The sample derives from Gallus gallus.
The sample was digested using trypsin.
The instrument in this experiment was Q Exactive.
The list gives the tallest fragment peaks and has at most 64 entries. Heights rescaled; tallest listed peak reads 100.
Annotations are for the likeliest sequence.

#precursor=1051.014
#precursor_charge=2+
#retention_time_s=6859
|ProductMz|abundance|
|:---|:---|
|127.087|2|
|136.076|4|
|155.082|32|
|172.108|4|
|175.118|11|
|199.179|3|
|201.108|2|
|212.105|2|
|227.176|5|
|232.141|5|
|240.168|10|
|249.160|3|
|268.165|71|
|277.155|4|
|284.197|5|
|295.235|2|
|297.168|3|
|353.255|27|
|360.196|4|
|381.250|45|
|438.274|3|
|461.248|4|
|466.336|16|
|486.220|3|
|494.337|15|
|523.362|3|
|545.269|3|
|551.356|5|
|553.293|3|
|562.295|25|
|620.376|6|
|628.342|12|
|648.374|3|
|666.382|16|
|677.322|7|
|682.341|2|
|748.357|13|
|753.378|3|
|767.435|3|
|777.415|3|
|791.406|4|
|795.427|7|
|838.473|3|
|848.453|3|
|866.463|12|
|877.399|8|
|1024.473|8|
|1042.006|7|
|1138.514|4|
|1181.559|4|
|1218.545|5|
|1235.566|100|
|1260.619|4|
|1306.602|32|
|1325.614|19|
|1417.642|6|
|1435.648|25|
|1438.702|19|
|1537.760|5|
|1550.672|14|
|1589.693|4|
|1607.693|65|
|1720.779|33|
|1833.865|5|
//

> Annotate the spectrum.
* 127.087 = a(2)+
* 155.082 = b(2)+
* 175.118 = y(1)+
* 199.179 = int LL-CO
* 212.105 = int PN
* 227.176 = int LL
* 232.141 = y(2)+
* 240.168 = a(3)+
* 268.165 = b(3)+
* 284.197 = int GLL
* 353.255 = a(4)+
* 360.196 = y(3)+
* 381.250 = b(4)+
* 461.248 = y(4)+
* 466.336 = a(5)+
* 494.337 = b(5)+
* 523.362 = a(6)+
* 545.269 = y(5)-NH3+
* 551.356 = b(6)+
* 562.295 = y(5)+
* 648.374 = b(7)-H2O+
* 666.382 = b(7)+
* 677.322 = y(6)+
* 748.357 = y(7)+
* 767.435 = a(8)+
* 777.415 = b(8)-H2O+
* 795.427 = b(8)+
* 838.473 = a(9)+
* 848.453 = b(9)-H2O+
* 866.463 = b(9)+
* 877.399 = y(8)+
* 1024.473 = y(9)+
* 1042.006 = precursor-H2O++
* 1138.514 = y(10)+
* 1218.545 = y(11)-NH3+
* 1235.566 = y(11)+
* 1306.602 = y(12)+
* 1417.642 = y(13)-H2O+
* 1435.648 = y(13)+
* 1550.672 = y(14)+
* 1589.693 = y(15)-H2O+
* 1607.693 = y(15)+
* 1720.779 = y(16)+
* 1833.865 = y(17)+

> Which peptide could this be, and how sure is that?
PGLLLGDEAPNFEADTTQGR - 99%

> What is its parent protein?
Peroxiredoxin-6 (PRDX6, A0A8V0YL25), residues 2 to 21.

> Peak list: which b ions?
b2, b3, b4, b5, b6, b7, b8 and b9.